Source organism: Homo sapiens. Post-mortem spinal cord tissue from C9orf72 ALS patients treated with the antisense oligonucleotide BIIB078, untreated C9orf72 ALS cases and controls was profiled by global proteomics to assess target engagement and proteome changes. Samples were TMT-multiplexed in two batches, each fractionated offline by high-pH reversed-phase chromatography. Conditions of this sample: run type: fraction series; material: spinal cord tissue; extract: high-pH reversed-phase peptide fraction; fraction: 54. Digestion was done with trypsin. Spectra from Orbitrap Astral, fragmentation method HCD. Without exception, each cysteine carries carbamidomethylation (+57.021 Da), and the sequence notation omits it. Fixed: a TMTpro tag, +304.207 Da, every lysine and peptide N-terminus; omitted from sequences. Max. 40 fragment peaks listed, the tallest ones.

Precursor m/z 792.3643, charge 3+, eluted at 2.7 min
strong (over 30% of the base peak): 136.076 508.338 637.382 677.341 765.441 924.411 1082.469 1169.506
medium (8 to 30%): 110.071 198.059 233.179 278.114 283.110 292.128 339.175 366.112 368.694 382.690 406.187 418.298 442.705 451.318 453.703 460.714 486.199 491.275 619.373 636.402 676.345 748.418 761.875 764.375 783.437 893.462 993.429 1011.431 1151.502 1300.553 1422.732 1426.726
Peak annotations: 508.338 y2 | 765.441 y4 | 677.341 b4 | 136.076 Imm-Y | 637.382 y3 | 1082.469 b8 | 924.411 b6 | 1169.506 b9 | 491.275 b2 | 451.318 y1 | 764.375 b5 | 1151.502 b9-H2O | 748.418 y4-NH3 | 993.429 b7-H2O | 366.112 int. SMM(ox) | 1011.431 b7 | 619.373 y3-H2O | 1300.553 b10 | 292.128 int. YQ
Best match: ADGESCSASMM(ox)YQEGK - medium, 70%; alternatively ADGESCSASM(ox)MYQEGK - very low, 30%
Too few site-determining ions to place the modification firmly.
Organism: Homo sapiens